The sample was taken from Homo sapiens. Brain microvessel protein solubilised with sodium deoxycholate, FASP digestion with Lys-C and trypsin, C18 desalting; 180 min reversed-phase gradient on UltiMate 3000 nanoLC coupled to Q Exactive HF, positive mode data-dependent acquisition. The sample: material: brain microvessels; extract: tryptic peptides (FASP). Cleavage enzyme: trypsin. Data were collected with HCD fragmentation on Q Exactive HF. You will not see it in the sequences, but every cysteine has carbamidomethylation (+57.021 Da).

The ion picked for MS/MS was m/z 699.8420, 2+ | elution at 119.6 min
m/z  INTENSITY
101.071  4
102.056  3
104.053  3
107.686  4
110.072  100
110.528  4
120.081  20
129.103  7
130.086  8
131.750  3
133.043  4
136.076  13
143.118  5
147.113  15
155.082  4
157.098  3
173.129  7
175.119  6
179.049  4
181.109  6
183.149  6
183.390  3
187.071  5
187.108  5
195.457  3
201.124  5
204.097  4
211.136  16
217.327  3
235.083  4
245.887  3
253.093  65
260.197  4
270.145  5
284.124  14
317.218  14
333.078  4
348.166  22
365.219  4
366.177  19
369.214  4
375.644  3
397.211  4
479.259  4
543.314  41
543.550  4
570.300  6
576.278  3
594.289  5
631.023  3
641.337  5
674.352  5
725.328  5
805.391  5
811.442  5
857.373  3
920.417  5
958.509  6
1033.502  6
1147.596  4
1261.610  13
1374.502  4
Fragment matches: [(102.056, "imm. E"), (104.053, "imm. M"), (110.072, "imm. H"), (129.103, "y1-H2O+"), (130.086, "y1-NH3+"), (147.113, "y1+"), (187.071, "internal EG"), (235.083, "b2-H2O+"), (253.093, "b2+"), (260.197, "y2+"), (284.124, "internal PEG"), (317.218, "y3+"), (348.166, "b3-H2O+"), (366.177, "b3+"), (397.211, "internal PEGI"), (479.259, "b4+"), (543.314, "y5+"), (576.278, "b5-H2O+"), (594.289, "b5+"), (674.352, "y6+"), (725.328, "b6+"), (805.391, "y7+"), (920.417, "y8+"), (1033.502, "y9+"), (1261.610, "y11+")]
ID: HDILDMMPEGIK (confident, 99%)
Modifications: none
Formula: C60H99N15O19S2
Protein: Pre-mRNA-processing-splicing factor 8 (PRPF8, Q6P2Q9)
Position in protein: 691-702
Species: Homo sapiens
Observed mass: 1397.669 Da
Termini: one end was not made by the enzyme